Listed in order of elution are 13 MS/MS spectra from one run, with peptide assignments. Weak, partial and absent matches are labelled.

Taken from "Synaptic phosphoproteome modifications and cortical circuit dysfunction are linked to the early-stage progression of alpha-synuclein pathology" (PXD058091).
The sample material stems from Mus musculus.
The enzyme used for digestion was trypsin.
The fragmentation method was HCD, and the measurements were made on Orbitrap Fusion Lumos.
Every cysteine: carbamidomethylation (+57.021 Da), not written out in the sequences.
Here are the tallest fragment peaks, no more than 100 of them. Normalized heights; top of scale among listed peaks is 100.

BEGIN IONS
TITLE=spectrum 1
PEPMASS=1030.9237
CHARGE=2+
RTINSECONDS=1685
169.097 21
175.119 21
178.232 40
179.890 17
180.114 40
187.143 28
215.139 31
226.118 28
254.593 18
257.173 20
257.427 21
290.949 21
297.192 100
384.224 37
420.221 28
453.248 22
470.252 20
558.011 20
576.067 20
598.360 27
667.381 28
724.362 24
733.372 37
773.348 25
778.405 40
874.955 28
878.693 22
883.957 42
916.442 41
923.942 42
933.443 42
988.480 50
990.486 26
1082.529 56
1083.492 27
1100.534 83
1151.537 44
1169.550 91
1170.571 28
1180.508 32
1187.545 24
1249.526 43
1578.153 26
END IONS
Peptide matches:
  TLSPAKS[+79.9663]PS[+79.9663]SS[+79.9663]TGSIASSR (possible, 45%)
  TLSPAKS[+79.9663]PSS[+79.9663]S[+79.9663]TGSIASSR (unlikely, 25%)
  TLSPAKS[+79.9663]PS[+79.9663]S[+79.9663]STGSIASSR (unlikely, 10%)
  something unlisted (unlikely, 20%)
Fragment assignments (first sequence): 175.119 (y1); 187.143 (a2); 215.139 (b2); 420.221 (y4); 598.360 (b6); 667.381 (b7-H3PO4); 778.405 (y8)

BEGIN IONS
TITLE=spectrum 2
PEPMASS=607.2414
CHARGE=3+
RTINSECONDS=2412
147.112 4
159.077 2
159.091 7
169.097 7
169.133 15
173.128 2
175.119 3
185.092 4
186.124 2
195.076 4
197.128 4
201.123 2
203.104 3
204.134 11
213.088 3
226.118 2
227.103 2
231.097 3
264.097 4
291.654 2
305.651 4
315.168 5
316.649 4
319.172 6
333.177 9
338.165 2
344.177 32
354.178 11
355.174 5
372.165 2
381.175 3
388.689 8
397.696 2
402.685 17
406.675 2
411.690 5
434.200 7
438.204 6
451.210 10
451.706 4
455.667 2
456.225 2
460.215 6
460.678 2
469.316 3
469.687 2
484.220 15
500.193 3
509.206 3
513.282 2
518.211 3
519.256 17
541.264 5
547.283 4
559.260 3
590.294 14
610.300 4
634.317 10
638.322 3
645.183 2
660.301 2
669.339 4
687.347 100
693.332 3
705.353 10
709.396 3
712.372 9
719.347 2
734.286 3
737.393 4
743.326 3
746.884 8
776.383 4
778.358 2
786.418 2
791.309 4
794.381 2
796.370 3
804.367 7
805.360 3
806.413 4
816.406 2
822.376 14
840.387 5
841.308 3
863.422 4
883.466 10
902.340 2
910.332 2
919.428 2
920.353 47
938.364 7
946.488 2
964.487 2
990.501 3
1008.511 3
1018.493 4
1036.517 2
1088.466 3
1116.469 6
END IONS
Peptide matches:
  S[+79.9663]RT[+79.9663]AS[+79.9663]LTSAASIDGSR (possible, 50%)
  S[+79.9663]RTAS[+79.9663]LT[+79.9663]SAASIDGSR (unlikely, 15%)
  S[+79.9663]RT[+79.9663]ASLT[+79.9663]SAASIDGSR (unlikely, 15%)
  SRT[+79.9663]AS[+79.9663]LT[+79.9663]SAASIDGSR (unlikely, 5%)
Source protein: Protein NDRG2 (Ndrg2, Q9QYG0)
Fragment assignments (first sequence): 175.119 (y1); 319.172 (y3); 344.177 (y7-H2O^2+); 434.200 (y4); 547.283 (y5); 634.317 (y6); 645.183 (b5-H3PO4); 687.347 (y7-H2O); 705.353 (y7); 776.383 (y8); 863.422 (y9)

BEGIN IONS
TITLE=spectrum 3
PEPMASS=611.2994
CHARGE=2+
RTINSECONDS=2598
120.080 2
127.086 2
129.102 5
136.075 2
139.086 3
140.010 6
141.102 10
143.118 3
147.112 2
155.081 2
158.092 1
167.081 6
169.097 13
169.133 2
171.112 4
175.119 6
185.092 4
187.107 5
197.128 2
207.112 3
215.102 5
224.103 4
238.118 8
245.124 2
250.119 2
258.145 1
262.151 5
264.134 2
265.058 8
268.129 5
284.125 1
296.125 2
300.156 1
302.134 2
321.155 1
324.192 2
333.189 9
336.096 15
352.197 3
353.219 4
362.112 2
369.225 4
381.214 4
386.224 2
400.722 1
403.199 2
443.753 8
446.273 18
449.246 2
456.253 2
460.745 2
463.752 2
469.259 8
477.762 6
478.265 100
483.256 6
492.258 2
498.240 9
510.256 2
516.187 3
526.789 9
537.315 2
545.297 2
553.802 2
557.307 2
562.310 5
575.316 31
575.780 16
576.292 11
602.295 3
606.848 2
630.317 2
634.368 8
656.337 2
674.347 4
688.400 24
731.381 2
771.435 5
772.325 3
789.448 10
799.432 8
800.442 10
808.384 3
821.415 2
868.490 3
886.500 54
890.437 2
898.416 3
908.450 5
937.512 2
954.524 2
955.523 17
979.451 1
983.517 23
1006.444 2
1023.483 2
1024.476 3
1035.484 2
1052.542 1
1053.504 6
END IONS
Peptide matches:
  APS[+79.9663]PTLELASR (confident, 99%)
Formula: C49H85N14O20P | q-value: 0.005 | Source protein: BTB/POZ domain-containing protein KCTD12 (Kctd12, Q6WVG3)
Fragment assignments: 141.102 (a2); 158.092 (y1-NH3); 169.097 (b2); 175.119 (y1); 238.118 (b3-H3PO4); 245.124 (y2-NH3); 262.151 (y2); 265.058 (internal-PS[+79.9663]); 333.189 (y3); 336.096 (b3); 362.112 (internal-PS[+79.9663]P); 386.224 (y7-H2O^2+); 443.753 (y8^2+); 446.273 (y4); 478.265 (y9-H3PO4^2+); 516.187 (b5-H2O); 526.789 (y10-H3PO4^2+); 557.307 (y5-H2O); 562.310 (p-H3PO4^2+); 575.316 (y5); 575.780 (y10^2+); 602.295 (p-H2O^2+); 688.400 (y6); 771.435 (y7-H2O); 789.448 (y7); 868.490 (y8-H2O); 886.500 (y8); 955.523 (y9-H3PO4); 1035.484 (y9-H2O); 1053.504 (y9)

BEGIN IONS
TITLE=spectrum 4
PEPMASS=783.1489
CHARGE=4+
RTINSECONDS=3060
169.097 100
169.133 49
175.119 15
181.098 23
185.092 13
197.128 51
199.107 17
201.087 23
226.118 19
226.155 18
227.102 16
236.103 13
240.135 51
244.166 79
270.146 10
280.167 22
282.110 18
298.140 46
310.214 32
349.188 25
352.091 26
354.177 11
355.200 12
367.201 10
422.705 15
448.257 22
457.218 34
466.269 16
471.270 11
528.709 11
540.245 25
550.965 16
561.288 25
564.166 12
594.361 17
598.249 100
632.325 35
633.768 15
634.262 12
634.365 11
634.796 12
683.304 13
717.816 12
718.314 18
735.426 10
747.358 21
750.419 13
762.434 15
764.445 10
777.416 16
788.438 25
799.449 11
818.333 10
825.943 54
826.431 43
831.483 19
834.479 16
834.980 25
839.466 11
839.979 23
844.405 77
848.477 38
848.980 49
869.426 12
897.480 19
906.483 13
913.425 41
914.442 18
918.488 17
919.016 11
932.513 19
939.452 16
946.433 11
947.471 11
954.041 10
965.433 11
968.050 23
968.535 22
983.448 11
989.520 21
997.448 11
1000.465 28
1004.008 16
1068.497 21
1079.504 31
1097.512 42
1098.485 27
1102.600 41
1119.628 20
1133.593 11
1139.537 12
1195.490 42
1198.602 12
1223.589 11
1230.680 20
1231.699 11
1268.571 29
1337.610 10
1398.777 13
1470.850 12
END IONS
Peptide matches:
  PVLLNNHSNLKPAPTVPAAPSS[+79.9663]PDATSEPK (confident, 98%)
Formula: C134H218N37O47P | Source protein: Cell cycle exit and neuronal differentiation protein 1 (Cend1, Q9JKC6)
Fragment assignments: 169.097 (internal-PA); 169.133 (a2); 181.098 (internal-PT-H2O); 185.092 (internal-PS); 197.128 (b2); 199.107 (internal-PT); 226.155 (y2-H2O); 227.102 (internal-EP); 240.135 (internal-PAA); 244.166 (y2); 270.146 (internal-APT); 310.214 (b3); 352.091 (internal-PSS[+79.9663]); 355.200 (y3-H2O); 367.201 (internal-PAPT); 422.705 (y8^2+); 457.218 (y9-H3PO4^2+); 466.269 (internal-PAPTV); 561.288 (y5); 564.166 (internal-PSS[+79.9663]PD); 598.249 (y11^2+); 632.325 (y6); 633.768 (y12^2+); 634.365 (b6-NH3); 717.816 (y14^2+); 718.314 (y14^2+ iso1); 747.358 (y7); 788.438 (b7); 839.466 (b16-H2O^2+); 839.979 (b16-NH3^2+); 844.405 (y8); 848.477 (b16^2+); 848.980 (b16^2+ iso1); 913.425 (y9-H3PO4); 932.513 (b18^2+); 968.050 (b19^2+); 989.520 (b9); 1000.465 (y10-H3PO4); 1097.512 (y11-H3PO4); 1102.600 (b10); 1195.490 (y11); 1230.680 (b11); 1398.777 (b13)

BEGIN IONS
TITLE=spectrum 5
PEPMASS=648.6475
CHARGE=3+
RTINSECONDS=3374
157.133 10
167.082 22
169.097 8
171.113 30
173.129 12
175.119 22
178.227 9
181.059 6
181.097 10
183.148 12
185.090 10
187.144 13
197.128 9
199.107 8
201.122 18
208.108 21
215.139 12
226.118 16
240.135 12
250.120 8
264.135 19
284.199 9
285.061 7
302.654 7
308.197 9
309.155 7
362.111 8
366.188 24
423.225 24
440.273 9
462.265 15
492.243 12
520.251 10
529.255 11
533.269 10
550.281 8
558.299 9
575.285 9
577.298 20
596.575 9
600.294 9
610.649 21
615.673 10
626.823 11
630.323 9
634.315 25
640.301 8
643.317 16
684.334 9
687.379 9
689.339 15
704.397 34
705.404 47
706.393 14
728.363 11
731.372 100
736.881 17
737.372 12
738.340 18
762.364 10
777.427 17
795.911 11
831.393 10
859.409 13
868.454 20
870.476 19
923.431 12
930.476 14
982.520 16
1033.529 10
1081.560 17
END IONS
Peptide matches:
  VALPSPPS[+79.9663]PSAQPGDSSLR with an M+1 precursor (likely, 75%)
  VALPSPPSPS[+79.9663]AQPGDSSLR with an M+1 precursor (unlikely, 15%)
  VALPS[+79.9663]PPSPSAQPGDSSLR with an M+1 precursor (unlikely, 5%)
Source protein: VPS10 domain-containing receptor SorCS1 (Sorcs1, Q9JLC4)
Fragment assignments (first sequence): 171.113 (b2); 175.119 (y1); 284.199 (b3); 362.111 (internal-PPS[+79.9663]); 366.188 (y7^2+); 462.265 (y4); 577.298 (y5); 634.315 (y6); 689.339 (y14-H3PO4^2+); 731.372 (y7); 738.340 (y14^2+); 930.476 (y9)

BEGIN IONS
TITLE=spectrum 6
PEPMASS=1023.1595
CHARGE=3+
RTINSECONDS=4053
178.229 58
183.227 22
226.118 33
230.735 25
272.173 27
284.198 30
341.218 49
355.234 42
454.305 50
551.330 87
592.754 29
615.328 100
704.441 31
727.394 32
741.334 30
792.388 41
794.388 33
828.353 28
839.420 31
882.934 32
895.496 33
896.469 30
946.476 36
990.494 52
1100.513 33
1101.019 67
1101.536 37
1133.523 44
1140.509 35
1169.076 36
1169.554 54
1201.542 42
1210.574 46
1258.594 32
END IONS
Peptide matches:
  LGIAVIHGEAQDAES[+79.9663]DLVDGRHSPPM[+15.9949]VR with an M+2 precursor (unlikely, 35%)
  LGIAVIHGEAQDAESDLVDGRHS[+79.9663]PPM[+15.9949]VR with an M+2 precursor (unlikely, 15%)
  LGIAVIHGEAQ[+0.9840]DAES[+79.9663]DLVDGRHSPPM[+15.9949]VR with an M+1 precursor (unlikely, 5%)
  something unlisted (possible, 45%)
Fragment assignments (first sequence): 284.198 (b3); 341.218 (internal-GIAV); 355.234 (b4); 454.305 (b5); 551.330 (y5-CH4SO); 615.328 (y5); 704.441 (b7); 839.420 (y7)

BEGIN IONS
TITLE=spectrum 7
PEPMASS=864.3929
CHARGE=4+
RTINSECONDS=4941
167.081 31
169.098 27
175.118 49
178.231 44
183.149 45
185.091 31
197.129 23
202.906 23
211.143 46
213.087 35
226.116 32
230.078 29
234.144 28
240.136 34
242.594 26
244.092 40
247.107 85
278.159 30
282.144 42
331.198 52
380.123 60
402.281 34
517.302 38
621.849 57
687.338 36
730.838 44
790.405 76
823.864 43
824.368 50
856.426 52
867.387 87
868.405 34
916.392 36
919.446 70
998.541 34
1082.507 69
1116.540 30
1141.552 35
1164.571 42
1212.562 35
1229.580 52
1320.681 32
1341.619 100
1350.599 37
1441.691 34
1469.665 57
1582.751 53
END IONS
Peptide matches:
  YTVPLPS[+79.9663]PVQDSENLSGESGSFYEGTDDKVR with an M+1 precursor (possible, 55%)
  YT[+79.9663]VPLPSPVQDSENLSGESGSFYEGTDDKVR with an M+1 precursor (unlikely, 20%)
  YTVPLPSPVQDS[+79.9663]ENLSGESGSFYEGTDDKVR with an M+1 precursor (unlikely, 15%)
Source protein: Microtubule-associated protein 2 (Map2, P20357)
Fragment assignments (first sequence): 175.118 (y1); 247.107 (b2-H2O); 402.281 (y3); 517.302 (y4); 730.838 (y13^2+); 790.405 (y7); 823.864 (y15^2+); 824.368 (y15^2+ iso1); 867.387 (y16^2+); 919.446 (y8); 1082.507 (y9); 1212.562 (y10-NH3); 1229.580 (y10)

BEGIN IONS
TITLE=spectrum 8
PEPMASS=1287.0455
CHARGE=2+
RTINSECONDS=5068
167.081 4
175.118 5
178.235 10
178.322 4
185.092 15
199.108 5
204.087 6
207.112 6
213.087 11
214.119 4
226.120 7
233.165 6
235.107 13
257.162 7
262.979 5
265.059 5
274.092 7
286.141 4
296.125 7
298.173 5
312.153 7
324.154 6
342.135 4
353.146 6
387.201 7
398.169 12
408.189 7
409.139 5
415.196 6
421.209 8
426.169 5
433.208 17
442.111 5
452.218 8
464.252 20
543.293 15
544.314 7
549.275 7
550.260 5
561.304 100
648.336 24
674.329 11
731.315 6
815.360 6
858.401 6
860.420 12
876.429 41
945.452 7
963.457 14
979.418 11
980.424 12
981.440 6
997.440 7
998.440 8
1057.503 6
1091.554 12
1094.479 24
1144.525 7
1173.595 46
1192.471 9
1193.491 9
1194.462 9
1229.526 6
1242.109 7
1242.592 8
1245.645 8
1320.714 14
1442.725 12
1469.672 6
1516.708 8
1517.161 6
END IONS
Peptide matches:
  YAYFN[+0.9840]GCS[+79.9663]SPTAPLSPMSPPGYK (likely, 70%)
  YAYFNGCSS[+79.9663]PTAPLSPMSPPGYK with an M+1 precursor (unlikely, 15%)
  something unlisted (unlikely, 15%)
Source protein: Gap junction alpha-1 protein (Gja1, P23242)
Fragment assignments (first sequence): 207.112 (a2); 235.107 (b2); 286.141 (internal-SPT); 298.173 (internal-PLS); 398.169 (b3); 415.196 (internal-PPGY); 464.252 (y4); 561.304 (y5); 648.336 (y6); 876.429 (y8); 945.452 (y9-H2O); 963.457 (y9); 1173.595 (y11); 1442.725 (y14)

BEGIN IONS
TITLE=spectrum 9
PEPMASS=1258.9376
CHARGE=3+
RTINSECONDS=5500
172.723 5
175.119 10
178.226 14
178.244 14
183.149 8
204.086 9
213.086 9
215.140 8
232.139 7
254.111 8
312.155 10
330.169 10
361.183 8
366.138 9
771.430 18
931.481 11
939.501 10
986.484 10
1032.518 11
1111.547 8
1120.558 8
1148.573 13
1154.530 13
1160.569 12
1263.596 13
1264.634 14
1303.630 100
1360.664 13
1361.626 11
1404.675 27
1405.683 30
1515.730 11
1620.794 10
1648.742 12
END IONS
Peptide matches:
  LSEMSVTLMRDPSMS[+79.9663]PLGAATLTPSSTCPSLIEGR with an M+2 precursor (likely, 65%)
  LSEMSVTLMRDPS[+79.9663]MSPLGAATLTPSSTCPSLIEGR with an M+2 precursor (unlikely, 15%)
  LSEMSVTLMRDPSMSPLGAAT[+79.9663]LTPSSTCPSLIEGR with an M+2 precursor (unlikely, 5%)
  something unlisted (unlikely, 15%)
Source protein: Kinesin-like protein KIF1A (Kif1a, P33173)
Fragment assignments (first sequence): 175.119 (y1); 213.086 (internal-DP); 215.140 (internal-TL); 232.139 (y2); 312.155 (b3-H2O); 330.169 (b3); 361.183 (y3); 771.430 (y7); 931.481 (y8); 1032.518 (y9); 1148.573 (b10); 1154.530 (y22-H2O^2+); 1263.596 (b11); 1303.630 (y12); 1360.664 (b12); 1404.675 (y13); 1405.683 (y13 iso1)

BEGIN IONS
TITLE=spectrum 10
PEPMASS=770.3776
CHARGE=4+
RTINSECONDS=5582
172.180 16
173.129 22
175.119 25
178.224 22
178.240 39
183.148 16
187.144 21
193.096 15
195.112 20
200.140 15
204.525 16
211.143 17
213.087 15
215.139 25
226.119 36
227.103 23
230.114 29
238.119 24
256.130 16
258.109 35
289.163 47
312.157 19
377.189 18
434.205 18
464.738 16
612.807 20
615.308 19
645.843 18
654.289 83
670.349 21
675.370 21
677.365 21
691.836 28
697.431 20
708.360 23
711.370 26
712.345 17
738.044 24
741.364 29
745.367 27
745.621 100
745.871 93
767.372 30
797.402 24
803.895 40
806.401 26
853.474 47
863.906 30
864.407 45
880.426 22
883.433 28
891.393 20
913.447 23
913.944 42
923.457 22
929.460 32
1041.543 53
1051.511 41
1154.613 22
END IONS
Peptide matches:
  AADFIQRGS[+79.9663]LIVDMVSDKGNLIYSDNR with an M+1 precursor (probable, 85%)
  something unlisted (unlikely, 15%)
Formula: C129H210N37O46PS | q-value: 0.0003 | Source protein: Glutamate receptor ionotropic, NMDA 2A (Grin2a, P35436)
Fragment assignments: 175.119 (y1); 230.114 (a3); 258.109 (b3); 289.163 (y2); 464.738 (b9-H3PO4^2+); 654.289 (y5); 767.372 (y6); 797.402 (y14-H2O^2+); 806.401 (y14^2+); 863.906 (y15^2+); 864.407 (y15^2+ iso1); 883.433 (b16-H2O^2+); 913.447 (y16^2+); 913.944 (y16^2+ iso1); 1041.543 (b10-H3PO4); 1051.511 (y9)

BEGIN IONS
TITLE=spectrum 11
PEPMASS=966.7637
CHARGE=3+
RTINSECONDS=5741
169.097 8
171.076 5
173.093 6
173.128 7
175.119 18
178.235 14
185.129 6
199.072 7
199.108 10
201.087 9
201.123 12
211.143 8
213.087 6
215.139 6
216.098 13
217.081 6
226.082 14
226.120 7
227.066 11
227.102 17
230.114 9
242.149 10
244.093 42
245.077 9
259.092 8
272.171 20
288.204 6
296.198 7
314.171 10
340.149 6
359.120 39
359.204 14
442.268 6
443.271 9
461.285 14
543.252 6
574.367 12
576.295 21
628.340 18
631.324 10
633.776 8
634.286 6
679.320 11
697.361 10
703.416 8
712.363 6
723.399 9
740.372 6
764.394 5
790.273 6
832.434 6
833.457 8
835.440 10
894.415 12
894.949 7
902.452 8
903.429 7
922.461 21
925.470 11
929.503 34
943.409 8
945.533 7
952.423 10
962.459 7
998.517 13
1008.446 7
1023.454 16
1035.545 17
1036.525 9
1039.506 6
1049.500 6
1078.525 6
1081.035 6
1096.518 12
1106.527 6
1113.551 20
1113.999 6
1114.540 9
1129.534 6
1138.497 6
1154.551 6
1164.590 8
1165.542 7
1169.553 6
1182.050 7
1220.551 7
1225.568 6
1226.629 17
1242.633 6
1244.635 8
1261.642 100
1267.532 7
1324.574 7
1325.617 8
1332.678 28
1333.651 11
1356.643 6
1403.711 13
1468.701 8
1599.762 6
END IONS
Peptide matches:
  NEDLAELLN[+0.9840]GMDEELDS[+79.9663]PEELGTKR (probable, 90%)
Formula: C116H189N30O52PS | Source protein: Ankyrin-3 (Ank3, G5E8K5)
Fragment assignments: 175.119 (y1); 216.098 (a2); 226.082 (b2-H2O); 227.066 (b2-NH3); 244.093 (b2); 314.171 (internal-LAE); 359.120 (b3); 443.271 (y4-H2O); 461.285 (y4); 543.252 (b5); 574.367 (y5); 703.416 (y6); 894.415 (y16-H3PO4^2+); 929.503 (y8); 943.409 (y16^2+); 998.517 (y9-H3PO4); 1008.446 (y18-H3PO4^2+); 1096.518 (y9); 1113.551 (y10-H3PO4); 1113.999 (y19^2+); 1129.534 (y20-H3PO4^2+); 1226.629 (y11-H3PO4); 1599.762 (y14-H3PO4)

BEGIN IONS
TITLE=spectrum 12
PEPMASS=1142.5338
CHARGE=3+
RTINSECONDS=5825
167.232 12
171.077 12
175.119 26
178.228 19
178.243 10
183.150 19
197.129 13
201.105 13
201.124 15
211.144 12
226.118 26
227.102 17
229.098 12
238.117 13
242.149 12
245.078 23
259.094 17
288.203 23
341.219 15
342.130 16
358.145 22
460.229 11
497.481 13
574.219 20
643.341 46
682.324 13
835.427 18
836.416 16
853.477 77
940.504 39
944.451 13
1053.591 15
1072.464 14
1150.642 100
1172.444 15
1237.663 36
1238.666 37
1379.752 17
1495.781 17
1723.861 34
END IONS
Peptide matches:
  EDS[+79.9663]PASPPPEDSLVSLPMEESPLSPLPEELR with an M+1 precursor (possible, 40%)
  EDSPAS[+79.9663]PPPEDSLVSLPMEESPLSPLPEELR with an M+1 precursor (possible, 40%)
  something unlisted (unlikely, 20%)
Source protein: Histone-lysine N-methyltransferase 2D (Kmt2d, Q6PDK2)
Fragment assignments (first sequence): 175.119 (y1); 183.150 (internal-LP-CO); 201.105 (internal-PM-CO); 201.124 (internal-SL); 211.144 (internal-LP); 227.102 (internal-PE); 229.098 (internal-PM); 245.078 (b2); 259.094 (internal-EE); 288.203 (y2); 342.130 (internal-PED); 358.145 (internal-PME); 574.219 (internal-PMEES); 643.341 (y5); 853.477 (y7); 940.504 (y8); 1053.591 (y9); 1150.642 (y10); 1237.663 (y11); 1238.666 (y11 iso1); 1495.781 (y13); 1723.861 (y15)

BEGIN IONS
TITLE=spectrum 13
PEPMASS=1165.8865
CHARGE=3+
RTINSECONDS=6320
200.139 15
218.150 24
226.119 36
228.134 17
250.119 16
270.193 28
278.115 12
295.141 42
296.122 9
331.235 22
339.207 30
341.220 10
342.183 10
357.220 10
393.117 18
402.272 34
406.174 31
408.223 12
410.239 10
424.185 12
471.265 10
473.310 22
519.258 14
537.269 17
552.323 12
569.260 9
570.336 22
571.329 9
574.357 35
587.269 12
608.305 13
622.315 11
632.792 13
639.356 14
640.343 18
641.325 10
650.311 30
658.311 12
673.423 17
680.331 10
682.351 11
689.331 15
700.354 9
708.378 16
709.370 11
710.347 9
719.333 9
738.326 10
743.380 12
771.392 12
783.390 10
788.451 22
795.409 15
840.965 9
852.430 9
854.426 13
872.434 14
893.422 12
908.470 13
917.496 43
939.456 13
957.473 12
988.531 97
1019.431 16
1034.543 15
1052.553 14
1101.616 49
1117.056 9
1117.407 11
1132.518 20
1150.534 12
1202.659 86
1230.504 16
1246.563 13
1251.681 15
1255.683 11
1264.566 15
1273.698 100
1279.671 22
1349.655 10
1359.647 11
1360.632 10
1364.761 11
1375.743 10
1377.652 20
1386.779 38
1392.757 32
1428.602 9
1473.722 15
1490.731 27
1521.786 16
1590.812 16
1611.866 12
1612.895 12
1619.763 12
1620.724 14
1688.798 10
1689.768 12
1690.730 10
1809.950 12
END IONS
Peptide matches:
  RLSNVS[+79.9663]S[+79.9663]SGSINLLES[+79.9663]PQLATLAEDVTAALAK (unlikely, 25%)
  RLSNVS[+79.9663]SS[+79.9663]GSINLLES[+79.9663]PQLATLAEDVTAALAK (unlikely, 25%)
  RLSNVSS[+79.9663]S[+79.9663]GSINLLES[+79.9663]PQLATLAEDVTAALAK (unlikely, 15%)
  RLSNVS[+79.9663]SSGS[+79.9663]INLLES[+79.9663]PQLATLAEDVTAALAK (unlikely, 10%)
  something unlisted (unlikely, 25%)
Fragment assignments (first sequence): 200.139 (y2-H2O); 218.150 (y2); 226.119 (internal-PQ); 228.134 (internal-IN); 270.193 (b2); 331.235 (y3); 341.220 (internal-INL); 357.220 (b3); 393.117 (internal-S[+79.9663]PQ); 402.272 (y4); 410.239 (internal-PQLA); 471.265 (b4); 473.310 (y5); 552.323 (b5-H2O); 570.336 (b5); 574.357 (y6); 632.792 (b12-H3PO4^2+); 639.356 (b6-H3PO4); 673.423 (y7); 689.331 (b13-H3PO4^2+); 738.326 (b13^2+); 788.451 (y8); 840.965 (y17-H3PO4^2+); 917.496 (y9); 988.531 (y10); 1101.616 (y11); 1117.407 (b10-H2O); 1150.534 (b11-H3PO4); 1202.659 (y12); 1230.504 (b11-H2O); 1255.683 (y13-H2O); 1264.566 (b12-H3PO4); 1273.698 (y13); 1377.652 (b13-H3PO4); 1386.779 (y14); 1490.731 (b14-H3PO4); 1619.763 (b15-H3PO4); 1809.950 (y18-H3PO4)